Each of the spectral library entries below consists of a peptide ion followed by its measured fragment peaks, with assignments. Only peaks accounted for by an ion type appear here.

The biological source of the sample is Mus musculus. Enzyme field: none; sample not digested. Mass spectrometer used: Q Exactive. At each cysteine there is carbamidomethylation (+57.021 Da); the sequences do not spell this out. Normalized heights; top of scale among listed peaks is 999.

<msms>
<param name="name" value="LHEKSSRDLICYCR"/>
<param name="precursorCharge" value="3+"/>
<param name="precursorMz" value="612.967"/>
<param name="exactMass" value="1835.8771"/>
<productMz>1586.741 1723.793 1457.687 251.150 110.072 1568.722 1329.600 223.155 175.119 862.400 267.108 658.242 380.191 239.115 136.076</productMz>
<height>999 548 361 218 178 118 83 68 44 39 39 34 32 17 17</height>
<label>"y12" "y13" "y11" "b2" "imm H" "y12-H2O" "y10" "a2" "y1" "y13++" "internal HE" "y4" "b3" "internal HE-CO" "imm Y"</label>
</msms>
ID confidence: 99%